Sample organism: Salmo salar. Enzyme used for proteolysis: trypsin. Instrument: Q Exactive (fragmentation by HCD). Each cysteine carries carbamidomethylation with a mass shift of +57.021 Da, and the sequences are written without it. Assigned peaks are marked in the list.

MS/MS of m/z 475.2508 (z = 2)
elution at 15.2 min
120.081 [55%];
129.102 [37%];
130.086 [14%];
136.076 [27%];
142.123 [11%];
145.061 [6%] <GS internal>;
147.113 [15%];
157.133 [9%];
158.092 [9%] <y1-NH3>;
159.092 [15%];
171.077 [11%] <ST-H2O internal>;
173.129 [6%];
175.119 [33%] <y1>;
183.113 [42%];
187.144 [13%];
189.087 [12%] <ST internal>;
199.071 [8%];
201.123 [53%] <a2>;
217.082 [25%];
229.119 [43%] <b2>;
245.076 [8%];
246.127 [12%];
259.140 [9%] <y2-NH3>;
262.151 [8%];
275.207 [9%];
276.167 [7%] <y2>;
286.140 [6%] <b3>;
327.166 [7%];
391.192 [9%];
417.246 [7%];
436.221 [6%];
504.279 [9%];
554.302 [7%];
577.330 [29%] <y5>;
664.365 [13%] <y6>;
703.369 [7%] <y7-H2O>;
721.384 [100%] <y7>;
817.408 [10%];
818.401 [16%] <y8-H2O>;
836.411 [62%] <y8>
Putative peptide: LDGSTSLTR - confident, 99%
Mods: none; Elemental formula: C38H68N12O16; Theoretical neutral mass: 948.4876 Da; Backbone bonds with an ion: 6 of 8; Protein match: Apolipoprotein B-100 (apoba, A0A1S3SQ44); Position in protein: 3312-3320; Neutral mass: 948.487 Da